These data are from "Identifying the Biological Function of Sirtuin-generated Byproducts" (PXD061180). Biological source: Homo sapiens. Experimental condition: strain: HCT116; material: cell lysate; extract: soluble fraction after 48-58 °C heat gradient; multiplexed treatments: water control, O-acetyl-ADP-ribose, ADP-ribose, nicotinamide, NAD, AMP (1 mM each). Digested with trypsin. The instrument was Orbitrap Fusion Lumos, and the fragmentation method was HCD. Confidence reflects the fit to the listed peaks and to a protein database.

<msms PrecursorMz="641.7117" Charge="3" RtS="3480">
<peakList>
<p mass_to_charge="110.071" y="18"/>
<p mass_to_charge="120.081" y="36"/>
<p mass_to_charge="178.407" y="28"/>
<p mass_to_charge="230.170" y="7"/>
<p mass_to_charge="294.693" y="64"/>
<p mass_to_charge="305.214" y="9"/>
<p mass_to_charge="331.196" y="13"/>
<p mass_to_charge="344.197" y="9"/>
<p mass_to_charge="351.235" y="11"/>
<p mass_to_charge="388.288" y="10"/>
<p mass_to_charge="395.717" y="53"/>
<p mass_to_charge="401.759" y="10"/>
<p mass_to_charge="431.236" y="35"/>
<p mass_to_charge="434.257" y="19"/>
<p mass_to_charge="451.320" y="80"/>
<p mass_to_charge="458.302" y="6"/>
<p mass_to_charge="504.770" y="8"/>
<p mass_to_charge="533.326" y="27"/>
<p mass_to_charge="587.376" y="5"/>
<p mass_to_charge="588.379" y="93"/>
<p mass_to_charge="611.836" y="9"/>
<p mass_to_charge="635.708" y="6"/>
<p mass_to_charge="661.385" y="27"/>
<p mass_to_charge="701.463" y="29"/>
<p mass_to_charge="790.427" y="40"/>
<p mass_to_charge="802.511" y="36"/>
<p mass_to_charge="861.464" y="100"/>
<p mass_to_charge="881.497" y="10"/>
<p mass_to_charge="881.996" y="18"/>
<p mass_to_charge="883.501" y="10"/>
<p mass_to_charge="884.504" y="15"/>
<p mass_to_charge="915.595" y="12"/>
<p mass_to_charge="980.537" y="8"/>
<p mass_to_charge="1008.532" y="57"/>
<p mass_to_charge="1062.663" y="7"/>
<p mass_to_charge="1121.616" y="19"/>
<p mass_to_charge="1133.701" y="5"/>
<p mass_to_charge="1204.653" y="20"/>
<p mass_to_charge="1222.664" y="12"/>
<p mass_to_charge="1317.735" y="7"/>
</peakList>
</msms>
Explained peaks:
b5	861.464
y2	588.379
y1	451.320
y2(2+)	294.693
b6	1008.532
b4	790.427
F immonium	120.081
y4	802.511
y3	701.463
b3	661.385
b2	533.326
b8-18	1204.653
b1	434.257
b7	1121.616
H immonium	110.071
y5	915.595
b8	1222.664
y3(2+)	351.235
y4(2+)	401.759
tag ion	305.214
a6	980.537
b9-18	1317.735
y6	1062.663
parent-18(3+)	635.708
y5(2+)	458.302
y7	1133.701
ID: [TMTpro]-EVQEAFLTLHK[TMTpro] (very high)
Mods: a TMTpro tag on the N-terminus and a TMTpro tag on K11
Molecular formula: C76[13C]14H145N17[15N]4O24
Calculated monoisotopic mass: 1922.1122 Da
Mass error: +0.5 ppm
Share of listed intensity explained: 77%
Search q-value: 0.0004
Organism: Homo sapiens
Neutral mass: 1922.113 Da